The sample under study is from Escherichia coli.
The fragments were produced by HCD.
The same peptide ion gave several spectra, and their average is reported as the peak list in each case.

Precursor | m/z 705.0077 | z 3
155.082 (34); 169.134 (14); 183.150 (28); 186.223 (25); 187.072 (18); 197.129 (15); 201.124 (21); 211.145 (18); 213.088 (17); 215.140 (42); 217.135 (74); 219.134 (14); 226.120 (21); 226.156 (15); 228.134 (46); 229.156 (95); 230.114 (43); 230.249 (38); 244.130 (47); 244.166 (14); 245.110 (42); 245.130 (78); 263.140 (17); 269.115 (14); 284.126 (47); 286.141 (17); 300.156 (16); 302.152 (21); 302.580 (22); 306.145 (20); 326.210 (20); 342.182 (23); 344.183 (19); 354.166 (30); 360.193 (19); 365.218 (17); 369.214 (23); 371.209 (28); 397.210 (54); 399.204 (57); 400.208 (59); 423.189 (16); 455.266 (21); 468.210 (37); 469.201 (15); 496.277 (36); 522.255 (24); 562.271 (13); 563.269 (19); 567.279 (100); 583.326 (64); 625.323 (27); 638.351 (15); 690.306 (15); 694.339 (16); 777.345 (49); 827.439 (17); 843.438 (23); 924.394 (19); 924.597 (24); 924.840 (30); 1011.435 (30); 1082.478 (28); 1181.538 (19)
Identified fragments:
b2: 187.072
b3: 300.156
y6: 690.306
y7: 777.345
y8: 924.394
y9: 1011.435
y10: 1082.478
y11: 1181.538
Hits:
1. DAIGYLDAIVASFSEEDAAR, probability 90%
Mods: none
Protein match: Adenylosuccinate lyase (purB, P0AB89)
Protein positions: 62-81
Residues the ladder does not order: D1-A2, G4-I9, E15-R20